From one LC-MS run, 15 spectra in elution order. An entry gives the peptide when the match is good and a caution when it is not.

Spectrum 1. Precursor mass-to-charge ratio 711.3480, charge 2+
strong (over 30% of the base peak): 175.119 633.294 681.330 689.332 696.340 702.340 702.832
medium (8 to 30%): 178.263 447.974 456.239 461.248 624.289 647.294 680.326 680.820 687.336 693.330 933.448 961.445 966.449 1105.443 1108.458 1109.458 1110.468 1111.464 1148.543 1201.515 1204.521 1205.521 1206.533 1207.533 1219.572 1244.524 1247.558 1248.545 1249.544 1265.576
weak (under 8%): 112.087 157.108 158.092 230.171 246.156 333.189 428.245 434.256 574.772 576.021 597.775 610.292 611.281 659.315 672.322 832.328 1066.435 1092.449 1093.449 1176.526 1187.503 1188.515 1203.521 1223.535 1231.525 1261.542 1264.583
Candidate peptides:
* (tmtpro)-ESTTSEQSAR + a sodium ion in place of a proton (+21.982 Da) (site open) (0.90)
What each peak is: [(702.832, "precursor-NH3²⁺"), (702.340, "precursor-H2O²⁺"), (175.119, "y1"), (1219.572, "a9"), (461.248, "y4"), (933.448, "a6"), (1247.558, "b9"), (966.449, "y9"), (456.239, "b1"), (961.445, "b6"), (1148.543, "a8"), (428.245, "a1"), (1176.526, "b8"), (659.315, "y6-H2O"), (246.156, "y2"), (157.108, "y1-H2O"), (112.087, "imm. R-NH3"), (333.189, "y3"), (158.092, "y1-NH3")]

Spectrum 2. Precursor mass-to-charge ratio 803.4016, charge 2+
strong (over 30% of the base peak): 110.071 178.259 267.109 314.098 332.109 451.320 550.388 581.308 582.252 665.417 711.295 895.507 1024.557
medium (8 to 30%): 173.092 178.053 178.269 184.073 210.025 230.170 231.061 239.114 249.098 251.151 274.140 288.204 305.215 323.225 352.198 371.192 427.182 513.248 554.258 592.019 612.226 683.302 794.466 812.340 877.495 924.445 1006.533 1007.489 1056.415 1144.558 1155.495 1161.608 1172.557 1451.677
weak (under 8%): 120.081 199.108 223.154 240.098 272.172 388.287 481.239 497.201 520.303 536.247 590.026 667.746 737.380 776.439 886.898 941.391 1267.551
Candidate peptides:
* DDTLHETEDVK(tmtpro) (0.99)
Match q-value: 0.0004
What each peak is: [(451.320, "y1"), (110.071, "imm. H"), (895.507, "y5"), (582.252, "b5"), (1024.557, "y6"), (550.388, "y2"), (267.109, "internal-HE"), (711.295, "b6"), (581.308, "y7²⁺"), (332.109, "b3"), (665.417, "y3"), (314.098, "b3-H2O"), (554.258, "a5"), (794.466, "y4"), (231.061, "b2"), (1161.608, "y7"), (1056.415, "b9"), (251.151, "internal-LH"), (1006.533, "y6-H2O"), (427.182, "b4-H2O"), (305.215, "cleaved tag"), (683.302, "a6"), (239.114, "internal-HE-CO"), (249.098, "internal-HE-H2O"), (352.198, "internal-TLH"), (877.495, "y5-H2O"), (812.340, "b7"), (737.380, "y10-NH3²⁺"), (497.201, "internal-HETE"), (481.239, "internal-TLHE"), (941.391, "b8"), (223.154, "internal-LH-CO")]

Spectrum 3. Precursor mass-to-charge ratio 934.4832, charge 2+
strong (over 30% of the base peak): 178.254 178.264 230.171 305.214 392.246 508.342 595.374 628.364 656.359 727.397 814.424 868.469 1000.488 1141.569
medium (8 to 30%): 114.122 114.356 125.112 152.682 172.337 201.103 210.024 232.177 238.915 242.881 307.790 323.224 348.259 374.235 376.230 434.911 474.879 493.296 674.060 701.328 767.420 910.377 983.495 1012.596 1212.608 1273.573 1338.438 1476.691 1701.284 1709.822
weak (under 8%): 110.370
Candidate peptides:
* (tmtpro)-STYASADTGDSGK(tmtpro) (0.99)
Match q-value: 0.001
What each peak is: [(868.469, "y6"), (595.374, "y3"), (656.359, "b3"), (727.397, "b4"), (1000.488, "b7"), (1141.569, "y9"), (392.246, "b1"), (814.424, "b5"), (628.364, "a3"), (508.342, "y2"), (305.214, "cleaved tag"), (1273.573, "b10"), (767.420, "y5"), (983.495, "y7"), (1212.608, "y10"), (1476.691, "y12"), (493.296, "b2")]

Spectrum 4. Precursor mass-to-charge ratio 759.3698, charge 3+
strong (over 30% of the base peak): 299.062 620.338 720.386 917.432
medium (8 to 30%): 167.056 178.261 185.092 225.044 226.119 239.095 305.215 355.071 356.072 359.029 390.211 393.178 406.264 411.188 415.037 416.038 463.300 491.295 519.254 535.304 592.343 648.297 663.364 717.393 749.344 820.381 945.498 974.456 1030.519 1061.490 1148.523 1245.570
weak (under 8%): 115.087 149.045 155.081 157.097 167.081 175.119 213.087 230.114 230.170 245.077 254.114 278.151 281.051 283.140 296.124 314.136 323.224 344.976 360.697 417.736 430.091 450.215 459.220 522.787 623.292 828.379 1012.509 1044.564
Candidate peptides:
* (tmtpro)-WEPPTDPSSGPATEESQR as its M+1 isotope (0.99)
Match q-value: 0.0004
What each peak is: [(620.338, "b2"), (917.432, "y8"), (491.295, "b1"), (1245.570, "y12"), (411.188, "internal-PPTD"), (1030.519, "b6"), (974.456, "y9"), (749.344, "y6"), (1061.490, "y10"), (463.300, "a1"), (1148.523, "y11"), (226.119, "internal-GPA"), (185.092, "internal-PS"), (648.297, "y5"), (820.381, "y7"), (592.343, "a2"), (305.215, "cleaved tag"), (519.254, "y4"), (717.393, "b3"), (390.211, "y3"), (175.119, "y1"), (157.097, "internal-PS-CO"), (314.136, "internal-PTD"), (213.087, "internal-DP"), (167.081, "internal-PS-H2O"), (155.081, "internal-GP"), (623.292, "y12²⁺"), (828.379, "y16²⁺"), (1012.509, "b6-H2O"), (459.220, "y8²⁺"), (296.124, "internal-PTD-H2O"), (450.215, "y8-H2O²⁺")]

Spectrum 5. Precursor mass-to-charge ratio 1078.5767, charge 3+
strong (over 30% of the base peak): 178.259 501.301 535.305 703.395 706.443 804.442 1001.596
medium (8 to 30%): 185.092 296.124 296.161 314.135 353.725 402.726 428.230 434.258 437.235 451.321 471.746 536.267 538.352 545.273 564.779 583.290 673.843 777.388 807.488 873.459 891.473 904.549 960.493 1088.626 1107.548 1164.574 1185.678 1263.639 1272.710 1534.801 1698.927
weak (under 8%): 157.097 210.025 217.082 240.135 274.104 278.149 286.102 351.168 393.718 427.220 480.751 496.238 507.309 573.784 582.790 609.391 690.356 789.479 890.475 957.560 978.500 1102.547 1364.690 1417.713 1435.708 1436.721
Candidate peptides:
* (tmtpro)-ETPATSSEGVTAVPSEISPSPPTPASK(tmtpro) as its M+1 isotope (0.99)
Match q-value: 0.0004
What each peak is: [(1001.596, "y7"), (501.301, "y7²⁺"), (706.443, "y4"), (703.395, "b4"), (535.305, "b2"), (804.442, "b5"), (1185.678, "y9"), (891.473, "b6"), (1164.574, "b9"), (314.135, "internal-PSE"), (904.549, "y6"), (538.352, "y2"), (1107.548, "b8"), (1272.710, "y10"), (1534.801, "b13"), (1263.639, "b10"), (434.258, "b1"), (807.488, "y5"), (296.124, "internal-PSE-H2O"), (960.493, "b7-H2O"), (296.161, "internal-PPT"), (1088.626, "y8"), (185.092, "internal-PS"), (1698.927, "y14"), (353.725, "y4²⁺"), (451.321, "y1"), (873.459, "b6-H2O"), (157.097, "internal-GV"), (274.104, "internal-SEG"), (278.149, "internal-PPT-H2O"), (978.500, "b7"), (1417.713, "b12-H2O"), (789.479, "y5-H2O"), (427.220, "internal-PSEI"), (1364.690, "b11"), (507.309, "a2"), (609.391, "y3"), (217.082, "internal-SE")]

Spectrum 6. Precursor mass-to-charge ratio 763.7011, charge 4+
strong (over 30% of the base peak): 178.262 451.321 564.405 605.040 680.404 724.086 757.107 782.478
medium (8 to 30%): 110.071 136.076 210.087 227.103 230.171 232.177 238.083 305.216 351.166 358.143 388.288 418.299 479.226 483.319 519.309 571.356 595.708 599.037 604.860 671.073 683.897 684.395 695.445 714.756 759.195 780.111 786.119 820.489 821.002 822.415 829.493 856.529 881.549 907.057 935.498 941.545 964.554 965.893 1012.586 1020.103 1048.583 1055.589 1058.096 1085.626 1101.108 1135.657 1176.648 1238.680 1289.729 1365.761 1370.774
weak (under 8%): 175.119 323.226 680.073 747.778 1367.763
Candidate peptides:
* (tmtpro)-LK(tmtpro)DQDK(tmtpro)ATPEMVSMLK(tmtpro) as its M+1 isotope (0.99)
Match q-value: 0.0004
What each peak is: [(451.321, "y1"), (564.405, "y2"), (782.478, "y4"), (680.404, "b10³⁺"), (724.086, "b11³⁺"), (605.040, "b8³⁺"), (757.107, "b12³⁺"), (695.445, "y3"), (1238.680, "y8"), (305.216, "cleaved tag"), (483.319, "b3²⁺"), (907.057, "b8²⁺"), (604.860, "b5²⁺"), (881.549, "y5"), (786.119, "b13³⁺"), (571.356, "b7³⁺"), (227.103, "internal-PE"), (1012.586, "y6"), (1085.626, "b11²⁺"), (358.143, "internal-PEM"), (1020.103, "b10²⁺"), (759.195, "precursor-NH3⁴⁺"), (418.299, "b1"), (856.529, "b7²⁺")]

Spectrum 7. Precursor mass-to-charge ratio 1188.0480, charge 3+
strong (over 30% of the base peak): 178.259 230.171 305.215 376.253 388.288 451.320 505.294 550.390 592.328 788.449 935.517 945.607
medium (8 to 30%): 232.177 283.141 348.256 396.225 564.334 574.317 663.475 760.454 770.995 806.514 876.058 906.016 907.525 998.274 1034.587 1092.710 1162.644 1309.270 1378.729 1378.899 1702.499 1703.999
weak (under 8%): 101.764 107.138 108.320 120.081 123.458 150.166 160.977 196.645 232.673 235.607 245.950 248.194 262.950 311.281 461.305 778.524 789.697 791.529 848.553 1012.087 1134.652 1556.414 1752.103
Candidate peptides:
* (tmtpro)-AESPVFVQTDK(tmtpro)PIYK(tmtpro)PGQIVK(tmtpro) as its M+1 isotope (0.99)
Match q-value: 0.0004
What each peak is: [(945.607, "y6"), (451.320, "y1"), (305.215, "cleaved tag"), (592.328, "b3"), (505.294, "b2"), (376.253, "b1"), (788.449, "b5"), (550.390, "y2"), (935.517, "b6"), (806.514, "internal-K(tmtpro)PIY"), (663.475, "y3"), (1034.587, "b7"), (348.256, "a1"), (907.525, "a6"), (906.016, "b11²⁺"), (760.454, "a5"), (574.317, "b3-H2O"), (1378.729, "b10"), (1162.644, "b8"), (564.334, "a3"), (396.225, "internal-PGQI"), (283.141, "internal-PGQ"), (770.995, "y8²⁺"), (876.058, "y10²⁺"), (848.553, "y5"), (1134.652, "a8"), (791.529, "y4"), (120.081, "imm. F")]

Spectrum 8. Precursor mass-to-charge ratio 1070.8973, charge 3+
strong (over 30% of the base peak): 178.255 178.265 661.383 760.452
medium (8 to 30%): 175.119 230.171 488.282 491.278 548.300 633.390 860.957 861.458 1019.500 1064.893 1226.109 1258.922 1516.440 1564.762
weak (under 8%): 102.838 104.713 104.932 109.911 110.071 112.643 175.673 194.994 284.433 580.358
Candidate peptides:
* (tmtpro)-ADGIVPETWTDGPK(tmtpro)DTSVEDALER as its M+1 isotope (0.90)
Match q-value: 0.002
What each peak is: [(760.452, "b5"), (661.383, "b4"), (488.282, "y4"), (861.458, "y13²⁺ 13C"), (633.390, "a4"), (548.300, "b3"), (491.278, "b2"), (1019.500, "y9"), (175.119, "y1"), (860.957, "y13²⁺")]

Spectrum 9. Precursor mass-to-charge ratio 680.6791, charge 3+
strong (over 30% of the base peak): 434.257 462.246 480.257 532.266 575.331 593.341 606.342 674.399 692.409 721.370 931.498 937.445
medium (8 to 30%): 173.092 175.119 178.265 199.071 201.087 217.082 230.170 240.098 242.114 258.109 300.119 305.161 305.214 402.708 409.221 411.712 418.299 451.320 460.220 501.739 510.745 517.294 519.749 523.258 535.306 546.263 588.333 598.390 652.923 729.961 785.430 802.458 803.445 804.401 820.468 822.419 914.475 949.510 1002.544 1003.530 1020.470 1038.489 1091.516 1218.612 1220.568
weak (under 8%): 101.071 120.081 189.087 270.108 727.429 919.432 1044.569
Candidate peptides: unidentified

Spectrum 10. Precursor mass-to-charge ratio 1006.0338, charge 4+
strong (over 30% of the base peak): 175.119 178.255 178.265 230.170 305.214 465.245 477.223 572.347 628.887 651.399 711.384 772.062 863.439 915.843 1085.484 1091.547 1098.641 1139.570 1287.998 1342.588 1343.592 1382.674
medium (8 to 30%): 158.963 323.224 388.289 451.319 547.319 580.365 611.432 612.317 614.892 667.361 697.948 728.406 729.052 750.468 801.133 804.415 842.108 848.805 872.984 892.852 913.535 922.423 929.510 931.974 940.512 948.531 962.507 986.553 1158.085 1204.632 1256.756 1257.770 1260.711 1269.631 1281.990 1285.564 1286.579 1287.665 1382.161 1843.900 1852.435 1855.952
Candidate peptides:
* (tmtpro)-C(cam)FVK(tmtpro)LPEGTTPEK(tmtpro)YLGAEYMQSVGNMR as its M+3 isotope (0.90)
What each peak is: [(628.887, "b5²⁺"), (572.347, "b4²⁺"), (305.214, "cleaved tag"), (1343.592, "y12 13C"), (465.245, "b1"), (711.384, "b3"), (1342.588, "y12"), (1085.484, "y9"), (175.119, "y1"), (477.223, "y4"), (612.317, "b2"), (922.423, "y8"), (1257.770, "b5 13C"), (1281.990, "b26³⁺"), (892.852, "b15³⁺"), (1256.756, "b5"), (1285.564, "y11")]

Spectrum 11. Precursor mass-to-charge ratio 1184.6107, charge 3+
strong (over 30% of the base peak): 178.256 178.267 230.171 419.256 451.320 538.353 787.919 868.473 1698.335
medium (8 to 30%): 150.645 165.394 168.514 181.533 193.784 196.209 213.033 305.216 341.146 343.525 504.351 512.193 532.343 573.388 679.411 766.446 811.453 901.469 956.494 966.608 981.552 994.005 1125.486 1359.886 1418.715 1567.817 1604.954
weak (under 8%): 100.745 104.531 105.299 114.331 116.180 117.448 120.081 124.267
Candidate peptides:
* (tmtpro)-NIFSFYLNRDPEGQPGGELMLGGTDSK(tmtpro) as its M+1 isotope (0.40)
* (tmtpro)-NIFSFYLN(deam)RDPEGQPGGELMLGGTDSK(tmtpro) (0.30)
* (tmtpro)-NIFSFYLNRDPEGQ(deam)PGGELMLGGTDSK(tmtpro) (0.20)
What each peak is for the first candidate: [(538.353, "y2"), (868.473, "y6"), (419.256, "b1"), (451.320, "y1"), (787.919, "b10²⁺"), (766.446, "b4"), (532.343, "b2"), (504.351, "a2"), (981.552, "y7"), (679.411, "b3"), (305.216, "cleaved tag"), (341.146, "internal-PGGE"), (811.453, "y5"), (120.081, "imm. F")]

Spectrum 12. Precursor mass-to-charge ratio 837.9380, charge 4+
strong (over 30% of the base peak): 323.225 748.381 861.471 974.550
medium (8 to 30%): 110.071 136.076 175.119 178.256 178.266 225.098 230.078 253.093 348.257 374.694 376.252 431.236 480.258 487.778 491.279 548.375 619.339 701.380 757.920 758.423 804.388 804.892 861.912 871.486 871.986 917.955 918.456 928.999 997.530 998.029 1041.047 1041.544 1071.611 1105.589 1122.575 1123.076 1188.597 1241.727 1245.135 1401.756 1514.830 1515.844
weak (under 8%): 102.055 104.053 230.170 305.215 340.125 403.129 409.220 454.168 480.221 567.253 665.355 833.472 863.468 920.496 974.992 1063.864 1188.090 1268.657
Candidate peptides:
* (tmtpro)-AGADIELGC(cam)STPLMEAAQ(deam)EGHLELVK(tmtpro) (0.30)
* (tmtpro)-AGADIELGC(cam)STPLMEAAQEGHLELVK(tmtpro) as its M+1 isotope (0.05)
What each peak is for the first candidate: [(861.471, "b6"), (974.550, "b7"), (619.339, "b4"), (110.071, "imm. H"), (1188.597, "y19²⁺ 13C"), (376.252, "b1"), (348.257, "a1"), (1188.090, "y19²⁺"), (104.053, "imm. M"), (102.055, "imm. E"), (833.472, "a6"), (305.215, "cleaved tag")]

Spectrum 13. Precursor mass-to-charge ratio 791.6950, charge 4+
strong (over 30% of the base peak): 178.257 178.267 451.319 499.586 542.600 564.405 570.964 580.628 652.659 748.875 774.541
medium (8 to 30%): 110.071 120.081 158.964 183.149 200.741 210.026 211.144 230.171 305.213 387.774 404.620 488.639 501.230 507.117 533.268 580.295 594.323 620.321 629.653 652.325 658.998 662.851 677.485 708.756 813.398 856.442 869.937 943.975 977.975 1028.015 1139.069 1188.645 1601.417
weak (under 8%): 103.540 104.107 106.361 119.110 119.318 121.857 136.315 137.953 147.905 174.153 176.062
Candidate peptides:
* (tmtpro)-RPQTVEGDHGDEIFSVFGIPLLK(tmtpro) as its M+1 isotope (0.90)
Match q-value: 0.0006
What each peak is: [(542.600, "b12³⁺"), (774.541, "y4"), (451.319, "y1"), (580.628, "b13³⁺ 13C"), (564.405, "y2"), (748.875, "b11²⁺"), (499.586, "b11³⁺"), (813.398, "b12²⁺"), (594.323, "b8²⁺"), (869.937, "b13²⁺"), (580.295, "b13³⁺"), (211.144, "internal-IP"), (183.149, "internal-IP-CO"), (387.774, "y4²⁺"), (977.975, "b15-H2O²⁺"), (662.851, "b9²⁺"), (1028.015, "b16-NH3²⁺"), (677.485, "y3"), (120.081, "imm. F"), (1188.645, "y19²⁺"), (110.071, "imm. H"), (305.213, "cleaved tag")]

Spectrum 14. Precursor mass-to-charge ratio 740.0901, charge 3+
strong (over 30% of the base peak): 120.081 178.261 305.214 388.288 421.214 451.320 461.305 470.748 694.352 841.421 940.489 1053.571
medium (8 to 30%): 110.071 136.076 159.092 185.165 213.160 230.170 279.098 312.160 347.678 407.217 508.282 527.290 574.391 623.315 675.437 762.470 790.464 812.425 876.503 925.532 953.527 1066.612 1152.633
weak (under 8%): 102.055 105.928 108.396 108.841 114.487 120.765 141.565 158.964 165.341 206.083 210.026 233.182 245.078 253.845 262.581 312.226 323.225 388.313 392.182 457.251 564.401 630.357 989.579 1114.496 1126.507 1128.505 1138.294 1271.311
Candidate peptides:
* (tmtpro)-GM(ox)GGAFVLVLYDE(-h2o)IK(tmtpro) (0.75)
* (tmtpro)-GM(ox)GGAFVLVLYD(-h2o)EIK(tmtpro) (0.10)
What each peak is for the first candidate: [(841.421, "b6"), (694.352, "b5"), (305.214, "cleaved tag"), (940.489, "b7"), (120.081, "imm. F"), (451.320, "y1"), (1053.571, "b8"), (790.464, "y4"), (675.437, "y3"), (953.527, "y5"), (136.076, "imm. Y"), (623.315, "b4"), (1152.633, "b9"), (1066.612, "y6"), (989.579, "b8-CH4SO"), (564.401, "y2"), (392.182, "internal-LYD"), (312.226, "internal-VLV"), (630.357, "b5-CH4SO")]

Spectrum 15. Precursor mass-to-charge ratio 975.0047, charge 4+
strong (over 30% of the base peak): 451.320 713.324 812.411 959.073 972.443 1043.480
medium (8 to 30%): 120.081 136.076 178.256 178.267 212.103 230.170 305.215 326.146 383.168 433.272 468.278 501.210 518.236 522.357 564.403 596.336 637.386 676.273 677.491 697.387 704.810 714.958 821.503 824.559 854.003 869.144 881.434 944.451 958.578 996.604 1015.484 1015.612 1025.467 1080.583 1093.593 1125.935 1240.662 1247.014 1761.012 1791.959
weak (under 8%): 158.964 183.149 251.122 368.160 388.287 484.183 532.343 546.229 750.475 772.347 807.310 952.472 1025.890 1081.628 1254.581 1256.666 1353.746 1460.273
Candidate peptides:
* (tmtpro)-YQTDC(cam)APNN(deam)GYFMIPLYDK(tmtpro)GDFILK(tmtpro) (0.50)
* (tmtpro)-YQTDC(cam)APNNGYFMIPLYDK(tmtpro)GDFILK(tmtpro) as its M+1 isotope (0.35)
What each peak is for the first candidate: [(1043.480, "b6"), (959.073, "y11²⁺"), (451.320, "y1"), (972.443, "b5"), (812.411, "b4"), (564.403, "y2"), (596.336, "b2"), (1015.484, "a6"), (468.278, "b1"), (305.215, "cleaved tag"), (212.103, "internal-PN"), (824.559, "y4"), (854.003, "y9²⁺"), (714.958, "y7²⁺"), (136.076, "imm. Y"), (996.604, "y6"), (677.491, "y3"), (697.387, "b3"), (120.081, "imm. F"), (944.451, "a5"), (1015.612, "y12²⁺"), (1025.467, "b6-H2O"), (368.160, "internal-GYF"), (1254.581, "b8")]

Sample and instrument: The sample was prepared from Mus musculus. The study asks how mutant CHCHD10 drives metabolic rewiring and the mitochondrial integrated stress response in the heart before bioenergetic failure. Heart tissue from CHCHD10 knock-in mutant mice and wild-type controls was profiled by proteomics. The digest was prepared with trypsin. Setup: Orbitrap Fusion Lumos, HCD.